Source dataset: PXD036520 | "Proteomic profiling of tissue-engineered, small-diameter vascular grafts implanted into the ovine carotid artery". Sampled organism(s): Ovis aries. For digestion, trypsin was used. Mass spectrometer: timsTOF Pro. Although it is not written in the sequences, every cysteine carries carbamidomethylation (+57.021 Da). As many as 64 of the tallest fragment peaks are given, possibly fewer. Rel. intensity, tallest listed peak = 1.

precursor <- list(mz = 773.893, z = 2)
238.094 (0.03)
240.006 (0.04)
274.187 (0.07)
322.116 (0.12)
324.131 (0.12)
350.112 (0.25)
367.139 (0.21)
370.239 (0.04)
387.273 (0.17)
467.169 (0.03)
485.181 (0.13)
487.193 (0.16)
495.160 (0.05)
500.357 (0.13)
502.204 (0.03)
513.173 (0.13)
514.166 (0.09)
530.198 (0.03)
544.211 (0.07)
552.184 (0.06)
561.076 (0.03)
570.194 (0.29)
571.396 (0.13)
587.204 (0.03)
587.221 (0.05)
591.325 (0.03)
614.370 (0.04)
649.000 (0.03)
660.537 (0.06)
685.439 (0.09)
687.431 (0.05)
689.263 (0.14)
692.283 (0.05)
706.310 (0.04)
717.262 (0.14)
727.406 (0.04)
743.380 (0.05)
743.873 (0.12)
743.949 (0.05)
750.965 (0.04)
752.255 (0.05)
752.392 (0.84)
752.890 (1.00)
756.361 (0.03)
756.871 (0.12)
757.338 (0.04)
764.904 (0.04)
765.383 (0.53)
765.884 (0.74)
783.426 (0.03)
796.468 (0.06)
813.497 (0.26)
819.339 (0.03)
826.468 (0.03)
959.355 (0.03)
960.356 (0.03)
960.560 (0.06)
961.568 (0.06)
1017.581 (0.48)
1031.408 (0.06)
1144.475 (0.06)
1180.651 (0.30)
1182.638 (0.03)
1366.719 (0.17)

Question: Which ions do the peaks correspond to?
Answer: b2 (238.094), y2 (274.187), b3 (367.139), y3-NH3 (370.239), y3 (387.273), y4 (500.357), a4 (502.204), b4 (530.198), y5 (571.396), b5 (587.221), y6 (685.439), p-NH3++ (765.383), p-NH3++ isotope (765.884), y7-NH3 (796.468), y7 (813.497), b8-NH3 (959.355), b8-NH3 isotope (960.356), y8 (960.560), y8 isotope (961.568), y9 (1017.581), y10 (1180.651), y12 (1366.719)

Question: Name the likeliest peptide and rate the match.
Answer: {"[Carbamyl]-HGEYGFQNALIVR": 0.90}

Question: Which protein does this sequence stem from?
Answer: Albumin (ALB, P14639), residues 421 to 433 (shared; other genes: 1).